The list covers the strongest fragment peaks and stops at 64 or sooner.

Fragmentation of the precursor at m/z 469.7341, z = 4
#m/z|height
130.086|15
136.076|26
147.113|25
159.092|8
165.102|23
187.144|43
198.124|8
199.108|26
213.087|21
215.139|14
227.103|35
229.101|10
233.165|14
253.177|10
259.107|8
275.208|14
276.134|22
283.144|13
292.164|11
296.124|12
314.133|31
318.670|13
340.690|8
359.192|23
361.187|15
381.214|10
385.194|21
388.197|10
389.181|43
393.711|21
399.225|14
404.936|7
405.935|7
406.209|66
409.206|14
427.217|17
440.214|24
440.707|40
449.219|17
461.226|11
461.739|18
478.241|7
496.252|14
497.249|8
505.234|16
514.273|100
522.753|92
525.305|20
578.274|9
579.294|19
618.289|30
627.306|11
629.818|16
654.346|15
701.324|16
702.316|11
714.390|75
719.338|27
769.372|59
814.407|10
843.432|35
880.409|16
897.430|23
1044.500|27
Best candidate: KYNPDTLFQDESYKK (very high)
Modifications: none
Theoretical neutral mass: 1874.9050 Da
Precursor mass error: +1.2 ppm
Cleavages seen: 11 of 14
From protein: Chromodomain-helicase-DNA-binding protein 8 (CHD8, Q9HCK8)
Assignments:
m/z 130.086: y1-NH3
m/z 136.076: imm(Y)
m/z 147.113: y1
m/z 187.144: int. TL-CO
m/z 213.087: int. PD
m/z 215.139: int. TL
m/z 275.208: y2
m/z 276.134: int. FQ
m/z 292.164: b2
m/z 296.124: int. PDT-H2O
m/z 314.133: int. PDT
m/z 318.670: y5-H2O 2+
m/z 385.194: y6 2+
m/z 388.197: b3-H2O
m/z 389.181: b3-NH3
m/z 406.209: b3
m/z 427.217: int. PDTL
m/z 440.214: y7-H2O 2+
m/z 440.707: y7-NH3 2+
m/z 449.219: y7 2+
m/z 522.753: y8 2+
m/z 525.305: y4
m/z 579.294: y9 2+
m/z 618.289: b5
m/z 629.818: y10 2+
m/z 654.346: y5
m/z 701.324: b6-H2O
m/z 702.316: b6-NH3
m/z 719.338: b6
m/z 769.372: y6
m/z 814.407: b7-H2O
m/z 880.409: y7-NH3
m/z 897.430: y7
m/z 1044.500: y8

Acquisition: organism=Homo sapiens. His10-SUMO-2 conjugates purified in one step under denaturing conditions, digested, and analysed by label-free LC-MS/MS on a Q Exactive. Experimental condition: strain: U2OS; extract: His10-SUMO-2 conjugate purification (denaturing). Digestion enzyme: trypsin. The data were collected using HCD fragmentation.